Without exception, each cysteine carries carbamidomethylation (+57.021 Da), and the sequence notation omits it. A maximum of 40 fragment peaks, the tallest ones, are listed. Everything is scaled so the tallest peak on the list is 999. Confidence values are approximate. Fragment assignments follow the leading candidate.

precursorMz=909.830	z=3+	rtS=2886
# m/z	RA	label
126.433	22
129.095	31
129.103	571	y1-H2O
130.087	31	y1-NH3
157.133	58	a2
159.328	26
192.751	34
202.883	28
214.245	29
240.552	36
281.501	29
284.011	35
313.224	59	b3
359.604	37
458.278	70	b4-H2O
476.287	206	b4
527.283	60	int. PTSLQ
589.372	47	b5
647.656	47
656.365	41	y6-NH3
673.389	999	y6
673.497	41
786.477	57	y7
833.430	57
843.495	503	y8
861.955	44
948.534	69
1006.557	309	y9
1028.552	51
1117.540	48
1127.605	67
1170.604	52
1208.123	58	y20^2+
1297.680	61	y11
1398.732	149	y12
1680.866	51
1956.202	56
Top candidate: ALKYLEDNRILTYQYGIPTSLQK
Confidence in the match: 0.99
PTMs: none
Monoisotopic mass: 2726.4643 Da
Share of listed intensity explained: 79%
Cleavages seen: 9 of 22
Order not shown by the fragments: A1-K3, E6-L11, Y13-Q14, P18-K23

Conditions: The specimen is from Homo sapiens. enzyme=trypsin. Precursors were fragmented using HCD.